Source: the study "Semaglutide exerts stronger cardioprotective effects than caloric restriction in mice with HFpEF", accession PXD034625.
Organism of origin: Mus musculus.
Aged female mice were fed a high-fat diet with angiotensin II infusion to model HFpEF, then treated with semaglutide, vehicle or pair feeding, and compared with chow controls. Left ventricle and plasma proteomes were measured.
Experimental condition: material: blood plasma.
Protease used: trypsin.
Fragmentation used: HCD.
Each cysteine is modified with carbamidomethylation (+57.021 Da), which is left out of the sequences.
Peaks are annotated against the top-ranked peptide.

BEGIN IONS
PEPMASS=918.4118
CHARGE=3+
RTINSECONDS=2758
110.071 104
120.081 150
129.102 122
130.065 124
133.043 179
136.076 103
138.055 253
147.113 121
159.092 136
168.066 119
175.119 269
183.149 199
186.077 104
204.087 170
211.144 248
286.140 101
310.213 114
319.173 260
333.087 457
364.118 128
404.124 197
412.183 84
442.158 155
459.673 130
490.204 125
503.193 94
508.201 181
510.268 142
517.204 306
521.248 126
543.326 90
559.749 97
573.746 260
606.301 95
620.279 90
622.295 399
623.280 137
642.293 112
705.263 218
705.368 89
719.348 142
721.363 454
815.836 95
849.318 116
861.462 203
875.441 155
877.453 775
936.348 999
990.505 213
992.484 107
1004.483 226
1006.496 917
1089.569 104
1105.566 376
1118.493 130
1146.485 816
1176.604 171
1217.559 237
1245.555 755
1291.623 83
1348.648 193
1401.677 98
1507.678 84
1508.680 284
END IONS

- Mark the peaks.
  175.119	y1
319.173	y3
521.248	y4
622.295	y5
721.363	y6
877.453	y8
1006.496	y9
1105.566	y10
1176.604	y11
1291.623	y12
1348.648	y13
1508.680	y14
705.263	b6
849.318	b8
936.348	b9
517.204	b10++
1146.485	b11
573.746	b11++
1245.555	b12
623.280	b12++
459.673	b9-H2O++
508.201	b10-H2O++
815.836	b16-H2O++
1118.493	a11
1217.559	a12
183.149	internal PL-CO
211.144	internal PL
286.140	internal DAV
310.213	internal PLV
333.087	internal CGD
404.124	internal CGDA
642.293	internal PLVCGD
133.043	immonium C(cam)
159.092	immonium W

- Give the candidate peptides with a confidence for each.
    DTCRGDSGSPLVCGDAVEGVVTW[Oxidation]GSR (very likely)

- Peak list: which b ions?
  b6, b8, b9, b10, b11 and b12.

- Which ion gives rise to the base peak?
  That's b9 at m/z 936.348, in other words the first 9 residues (DTCRGDSGS), charge 1+.

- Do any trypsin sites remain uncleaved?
  n = 1; after R4.